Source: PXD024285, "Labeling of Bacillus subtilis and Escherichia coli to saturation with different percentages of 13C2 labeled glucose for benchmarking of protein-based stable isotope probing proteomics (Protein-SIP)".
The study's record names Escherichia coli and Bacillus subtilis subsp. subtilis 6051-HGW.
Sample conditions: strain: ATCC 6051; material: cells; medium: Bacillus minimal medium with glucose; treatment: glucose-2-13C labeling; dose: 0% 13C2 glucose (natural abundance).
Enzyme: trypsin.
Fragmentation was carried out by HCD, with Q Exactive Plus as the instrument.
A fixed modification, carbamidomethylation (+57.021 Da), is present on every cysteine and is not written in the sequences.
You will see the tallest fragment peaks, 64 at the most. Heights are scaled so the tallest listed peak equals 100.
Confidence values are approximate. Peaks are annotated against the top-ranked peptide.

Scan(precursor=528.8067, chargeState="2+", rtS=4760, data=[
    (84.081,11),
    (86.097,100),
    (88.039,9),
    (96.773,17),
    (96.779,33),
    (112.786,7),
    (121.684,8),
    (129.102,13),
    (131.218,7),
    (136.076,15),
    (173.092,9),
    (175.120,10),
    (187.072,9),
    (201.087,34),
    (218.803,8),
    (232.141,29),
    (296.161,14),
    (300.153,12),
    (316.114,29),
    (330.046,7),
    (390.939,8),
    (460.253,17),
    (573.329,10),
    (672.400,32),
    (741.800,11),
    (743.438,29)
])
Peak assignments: y1 +R 175.120, y2 +G 232.141, y4 +ID 460.253, y5 +L 573.329, y6 +V 672.400, y7 +A 743.438, b2 +EA 201.087, b3-H2O 296.161, a2 173.092, imm. L/I 86.097, imm. D 88.039
Best hit: EALAVLIDGR [confident]
Chemical formula: C46H81N13O15 | Precursor mass error: +1.3 ppm | Bonds covered: 7 of 9 | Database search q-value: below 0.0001 | Protein match: UvrABC system protein A (uvrA, O34863) | Protein's organism: Bacillus subtilis | Measured neutral mass: 1055.599 Da